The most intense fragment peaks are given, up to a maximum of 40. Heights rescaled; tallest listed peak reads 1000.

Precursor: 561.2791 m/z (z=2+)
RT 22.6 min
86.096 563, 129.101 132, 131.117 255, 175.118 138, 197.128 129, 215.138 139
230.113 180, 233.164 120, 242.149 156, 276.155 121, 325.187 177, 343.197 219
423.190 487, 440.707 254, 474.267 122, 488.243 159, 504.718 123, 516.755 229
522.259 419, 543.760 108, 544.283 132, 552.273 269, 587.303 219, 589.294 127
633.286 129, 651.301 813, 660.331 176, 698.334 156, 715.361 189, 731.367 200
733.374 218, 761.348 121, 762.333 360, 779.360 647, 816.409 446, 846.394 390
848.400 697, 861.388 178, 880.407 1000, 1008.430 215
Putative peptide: AGLTQEVM(ox)EK
How sure: 99%
Modified residues: oxidation on M8
Formula: C46H80N12O18S
Matched intensity: 73%
Cleavages seen: 6 of 9
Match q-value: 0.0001
Protein match: CRM domain-containing protein (KIW84_010981, A0A9D4YLA9)
Location: 237-246
Residues whose order the peaks leave open: A1-L3, E9-K10
Ions assigned: 86.096 = imm(L/I), 129.101 = y1-H2O+, 197.128 = int(LT-H2O), 215.138 = int(LT), 230.113 = int(TQ), 242.149 = b3+, 276.155 = y2+, 325.187 = b4-H2O+, 343.197 = b4+, 423.190 = y3+, 440.707 = y7++, 488.243 = y8-H2O++, 516.755 = y9-H2O++, 522.259 = y4+, 552.273 = parent-H2O++, 587.303 = y5-CH4SO+, 633.286 = y5-H2O+, 651.301 = y5+, 715.361 = y6-CH4SO+, 761.348 = y6-H2O+, 762.333 = y6-NH3+, 779.360 = y6+, 816.409 = y7-CH4SO+, 846.394 = b8+, 880.407 = y7+
Probable second peptide in the scan: LC(cam)DAADEAVR, charge 2, m/z 560.26; its peaks: 175.118 = y1+, 474.267 = y4+, 589.294 = y5+, 660.331 = y6+, 731.367 = y7+

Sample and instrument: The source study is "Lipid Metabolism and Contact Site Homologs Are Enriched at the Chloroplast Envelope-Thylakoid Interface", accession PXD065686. Sample origin: Lathyrus oleraceus. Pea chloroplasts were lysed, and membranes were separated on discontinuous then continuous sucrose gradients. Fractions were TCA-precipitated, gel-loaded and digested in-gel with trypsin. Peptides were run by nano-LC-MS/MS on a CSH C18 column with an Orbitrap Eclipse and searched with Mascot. Sample details: material: chloroplast membrane fraction; extract: sucrose gradient membrane fraction, in-gel tryptic digest. Peptides were generated by digestion with trypsin. What were the spectra measured on? Orbitrap Eclipse.